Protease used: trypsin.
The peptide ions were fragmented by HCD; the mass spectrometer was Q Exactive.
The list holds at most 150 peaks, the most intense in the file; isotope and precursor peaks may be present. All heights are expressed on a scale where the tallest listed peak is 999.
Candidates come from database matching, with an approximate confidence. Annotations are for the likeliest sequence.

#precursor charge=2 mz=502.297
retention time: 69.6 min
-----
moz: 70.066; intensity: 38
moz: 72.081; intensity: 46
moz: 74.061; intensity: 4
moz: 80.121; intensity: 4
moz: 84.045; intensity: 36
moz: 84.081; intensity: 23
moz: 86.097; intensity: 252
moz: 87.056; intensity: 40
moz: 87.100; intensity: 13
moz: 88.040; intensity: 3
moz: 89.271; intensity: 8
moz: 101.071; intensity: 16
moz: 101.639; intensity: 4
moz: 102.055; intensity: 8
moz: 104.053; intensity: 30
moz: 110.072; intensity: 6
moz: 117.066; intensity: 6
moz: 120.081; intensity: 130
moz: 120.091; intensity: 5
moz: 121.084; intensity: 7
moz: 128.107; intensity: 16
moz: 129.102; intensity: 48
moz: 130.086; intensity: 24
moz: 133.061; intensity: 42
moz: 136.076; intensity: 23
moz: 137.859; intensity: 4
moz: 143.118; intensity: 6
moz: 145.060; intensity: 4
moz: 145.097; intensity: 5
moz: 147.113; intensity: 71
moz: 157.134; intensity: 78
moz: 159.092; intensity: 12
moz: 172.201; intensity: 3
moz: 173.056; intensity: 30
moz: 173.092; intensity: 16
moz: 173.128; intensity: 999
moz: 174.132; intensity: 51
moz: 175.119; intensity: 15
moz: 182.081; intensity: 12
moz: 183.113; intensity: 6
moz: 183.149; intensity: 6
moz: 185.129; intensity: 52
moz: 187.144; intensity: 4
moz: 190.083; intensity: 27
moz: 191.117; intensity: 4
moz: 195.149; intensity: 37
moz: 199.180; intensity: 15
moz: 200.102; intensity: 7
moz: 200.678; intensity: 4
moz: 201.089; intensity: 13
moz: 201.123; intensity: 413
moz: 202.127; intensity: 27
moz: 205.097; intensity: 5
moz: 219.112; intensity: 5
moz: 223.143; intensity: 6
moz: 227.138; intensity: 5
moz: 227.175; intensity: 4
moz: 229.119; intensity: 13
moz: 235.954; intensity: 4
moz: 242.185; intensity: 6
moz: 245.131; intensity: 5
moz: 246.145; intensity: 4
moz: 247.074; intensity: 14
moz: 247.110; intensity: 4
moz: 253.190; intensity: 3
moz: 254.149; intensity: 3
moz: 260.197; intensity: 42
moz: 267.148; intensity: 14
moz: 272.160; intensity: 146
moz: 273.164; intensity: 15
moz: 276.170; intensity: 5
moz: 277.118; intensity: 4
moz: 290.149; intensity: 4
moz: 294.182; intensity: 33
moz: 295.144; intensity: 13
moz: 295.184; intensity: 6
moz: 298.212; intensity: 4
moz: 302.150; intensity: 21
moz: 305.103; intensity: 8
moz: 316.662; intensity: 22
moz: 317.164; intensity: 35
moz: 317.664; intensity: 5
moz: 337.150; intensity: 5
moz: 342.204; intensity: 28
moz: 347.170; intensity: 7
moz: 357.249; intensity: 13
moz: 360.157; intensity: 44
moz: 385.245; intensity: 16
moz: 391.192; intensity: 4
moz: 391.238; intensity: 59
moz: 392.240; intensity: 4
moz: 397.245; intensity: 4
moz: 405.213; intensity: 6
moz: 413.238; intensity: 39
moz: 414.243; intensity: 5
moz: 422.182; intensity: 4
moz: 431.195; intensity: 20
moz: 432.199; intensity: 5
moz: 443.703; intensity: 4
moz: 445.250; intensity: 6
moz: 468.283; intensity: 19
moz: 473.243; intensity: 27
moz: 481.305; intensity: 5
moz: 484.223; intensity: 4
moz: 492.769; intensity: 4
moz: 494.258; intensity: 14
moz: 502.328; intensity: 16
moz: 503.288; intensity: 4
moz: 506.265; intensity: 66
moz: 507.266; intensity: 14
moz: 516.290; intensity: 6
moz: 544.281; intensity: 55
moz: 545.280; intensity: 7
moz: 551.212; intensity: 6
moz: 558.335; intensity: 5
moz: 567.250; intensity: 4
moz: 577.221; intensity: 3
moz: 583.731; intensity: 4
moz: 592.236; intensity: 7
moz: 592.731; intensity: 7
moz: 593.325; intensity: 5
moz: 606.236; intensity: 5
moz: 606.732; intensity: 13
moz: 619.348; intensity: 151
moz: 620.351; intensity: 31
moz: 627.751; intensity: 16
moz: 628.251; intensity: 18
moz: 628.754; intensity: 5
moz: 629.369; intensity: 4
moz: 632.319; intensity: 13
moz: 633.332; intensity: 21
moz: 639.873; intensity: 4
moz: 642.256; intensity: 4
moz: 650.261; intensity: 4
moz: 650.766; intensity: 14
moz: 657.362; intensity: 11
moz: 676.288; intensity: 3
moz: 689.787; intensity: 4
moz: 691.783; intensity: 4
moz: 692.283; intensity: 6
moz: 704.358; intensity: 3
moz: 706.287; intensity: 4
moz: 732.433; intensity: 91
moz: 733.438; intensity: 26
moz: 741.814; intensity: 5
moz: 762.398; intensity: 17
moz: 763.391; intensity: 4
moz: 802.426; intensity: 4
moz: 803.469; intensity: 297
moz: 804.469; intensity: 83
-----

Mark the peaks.
84.081 -> imm(K-NH3) | 86.097 -> imm(L/I) | 87.100 -> imm(L/I) M+1 | 88.040 -> imm(D) | 104.053 -> imm(M) | 129.102 -> y1-H2O | 130.086 -> y1-NH3 | 147.113 -> y1 | 157.134 -> int. LA-CO | 173.128 -> a2 | 174.132 -> a2 M+1 | 183.113 -> b2-H2O | 185.129 -> int. LA | 199.180 -> int. IL-CO | 201.123 -> b2 | 202.127 -> b2 M+1 | 227.175 -> int. IL | 229.119 -> int. LD | 242.185 -> y2-H2O | 245.131 -> int. ML | 247.074 -> int. DM | 254.149 -> b3-H2O | 260.197 -> y2 | 272.160 -> b3 | 273.164 -> b3 M+1 | 298.212 -> int. LAI | 342.204 -> int. ILD | 357.249 -> a4 | 360.157 -> int. LDM | 385.245 -> b4 | 391.238 -> y3 | 392.240 -> y3 M+1 | 413.238 -> int. AILD | 414.243 -> int. AILD M+1 | 473.243 -> int. ILDM | 506.265 -> y4 | 507.266 -> y4 M+1 | 619.348 -> y5 | 620.351 -> y5 M+1 | 732.433 -> y6 | 733.438 -> y6 M+1 | 803.469 -> y7 | 804.469 -> y7 M+1

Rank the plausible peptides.
SLAILDMLK
Match probability: 99%

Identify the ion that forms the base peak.
The annotation at m/z 173.128 is a2, which stands for the first 2 residues (SL), charge 1+, minus CO.

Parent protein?
LRRCT domain-containing protein (PSYICH_LOCUS11682, A0A9P0GCH7), residues 215 to 223.

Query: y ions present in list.
y1, y2, y3, y4, y5, y6 and y7.